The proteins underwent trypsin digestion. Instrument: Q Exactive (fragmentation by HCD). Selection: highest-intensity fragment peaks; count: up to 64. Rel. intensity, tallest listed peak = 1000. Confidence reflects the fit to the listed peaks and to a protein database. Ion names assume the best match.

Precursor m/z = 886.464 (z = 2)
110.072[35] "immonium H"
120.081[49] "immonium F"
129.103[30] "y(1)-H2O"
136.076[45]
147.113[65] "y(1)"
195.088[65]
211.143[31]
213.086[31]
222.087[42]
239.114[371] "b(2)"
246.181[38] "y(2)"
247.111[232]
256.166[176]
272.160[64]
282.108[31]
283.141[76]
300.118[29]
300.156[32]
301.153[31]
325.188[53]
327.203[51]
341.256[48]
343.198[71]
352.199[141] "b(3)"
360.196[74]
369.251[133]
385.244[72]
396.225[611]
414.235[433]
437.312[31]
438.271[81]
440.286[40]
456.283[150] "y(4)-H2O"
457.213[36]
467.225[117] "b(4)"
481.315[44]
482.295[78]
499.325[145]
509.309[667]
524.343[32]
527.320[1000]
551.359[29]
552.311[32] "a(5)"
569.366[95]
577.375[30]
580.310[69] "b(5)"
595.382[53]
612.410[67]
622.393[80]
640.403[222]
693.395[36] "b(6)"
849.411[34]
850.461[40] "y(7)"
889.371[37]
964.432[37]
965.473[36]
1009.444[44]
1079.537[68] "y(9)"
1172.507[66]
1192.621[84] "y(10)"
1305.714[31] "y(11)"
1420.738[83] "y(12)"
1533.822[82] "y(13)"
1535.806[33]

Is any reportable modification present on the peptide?
Modifications to report: none.

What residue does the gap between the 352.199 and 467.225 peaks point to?
Observed 115.026, residue mass 115.027, matched to aspartate (D).

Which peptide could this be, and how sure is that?
1. THIDILNDFTQEVVK	high, 99%

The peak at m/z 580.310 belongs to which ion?
The ion b(5) accounts for m/z 580.310: the first 5 residues (THIDI), charge 1+.